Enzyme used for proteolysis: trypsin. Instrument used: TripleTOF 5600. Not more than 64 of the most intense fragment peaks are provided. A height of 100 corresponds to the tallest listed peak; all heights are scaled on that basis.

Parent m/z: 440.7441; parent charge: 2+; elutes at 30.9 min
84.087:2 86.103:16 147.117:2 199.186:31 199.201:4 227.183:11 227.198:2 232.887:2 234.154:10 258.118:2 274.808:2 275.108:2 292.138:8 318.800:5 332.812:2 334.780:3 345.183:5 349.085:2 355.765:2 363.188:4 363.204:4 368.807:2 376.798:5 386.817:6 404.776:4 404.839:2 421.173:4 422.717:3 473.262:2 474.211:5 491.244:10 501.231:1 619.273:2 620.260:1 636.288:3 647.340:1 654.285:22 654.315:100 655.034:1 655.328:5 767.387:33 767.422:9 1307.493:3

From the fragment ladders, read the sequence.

The precursor ion at m/z 440.7441 carries charge 2+, so its neutral mass is 879.474 Da.

y ladder, starting at 19.018 for water plus a proton, read from the C-terminus:
y1 147.117: +128.099 = K
y2 234.154: +87.037 = S
y3 363.188: +129.034 = E
y4 491.244: +128.056 = Q
y5 654.315: +163.071 = Y
y6 767.387: +113.072 = L/I
Step from the last y ion to MH+: 113.09 = L/I

b series, read from the N-terminus, beginning at a proton (1.007):
b2 227.183: +226.176 = perhaps L/I + L/I
b 647.340: +420.157 = an unresolved gap
Beyond the last b ion, up to the whole peptide (MH+, less water): 215.13 = maybe K + S; order not shown

We match the spectrum to LLYQESK, calculated mass 879.470 Da. The steps do not tell L from I, so the letters chosen there are not shown by the ladders.

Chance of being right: 99%
Ion assignments:
147.117  y1+
199.186  a2+
227.183  b2+
234.154  y2+
345.183  y3-H2O+
363.188  y3+
421.173  int. YQE
474.211  y4-NH3+
491.244  y4+
636.288  y5-H2O+
647.340  b5+
654.315  y5+
655.328  y5+ 13C
767.387  y6+